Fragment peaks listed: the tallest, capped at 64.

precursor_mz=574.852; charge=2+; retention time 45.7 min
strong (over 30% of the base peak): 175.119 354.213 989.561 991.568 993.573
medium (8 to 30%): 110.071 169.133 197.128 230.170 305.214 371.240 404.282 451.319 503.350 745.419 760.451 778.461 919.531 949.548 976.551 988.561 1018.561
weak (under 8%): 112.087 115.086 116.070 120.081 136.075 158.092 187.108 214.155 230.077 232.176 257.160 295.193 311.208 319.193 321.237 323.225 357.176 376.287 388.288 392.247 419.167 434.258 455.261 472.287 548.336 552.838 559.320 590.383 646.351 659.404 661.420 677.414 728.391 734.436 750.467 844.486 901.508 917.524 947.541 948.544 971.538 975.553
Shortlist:
1. [TMTpro]-VVSSTPVR - 99%
PTMs: a TMTpro tag on the N-terminus
Calculated mass: 1147.6886 Da
Intensity explained: 32%
Source protein: G2 and S phase-expressed protein 1 (Gtse1, Q8R080)
Residues: 483-490
Order taken from the database: P6-V7
Ion assignments:
mz,ion
112.09,Imm-R-NH3
158.09,y1-NH3
175.12,y1
257.16,y2-NH3
305.21,intact tag
354.21,y3-NH3
371.24,y3
376.29,a1
404.28,b1
455.26,y4-NH3
472.29,y4
503.35,b2
559.32,y5
590.38,b3
646.35,y6
659.40,b4-H2O
677.41,b4
728.39,y7-NH3
745.42,y7
750.47,a5
760.45,b5-H2O
778.46,b5

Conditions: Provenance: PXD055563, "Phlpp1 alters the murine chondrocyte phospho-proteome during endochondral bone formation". Sample: Mus musculus. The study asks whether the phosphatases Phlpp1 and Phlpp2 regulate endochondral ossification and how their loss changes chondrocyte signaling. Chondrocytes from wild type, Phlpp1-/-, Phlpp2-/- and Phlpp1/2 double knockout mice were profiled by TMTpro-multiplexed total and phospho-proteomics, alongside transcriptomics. Experimental condition: material: chondrocytes; extract: total protein (unenriched); fraction: 05. Digestion: trypsin. What were the spectra measured on? Orbitrap Fusion Lumos.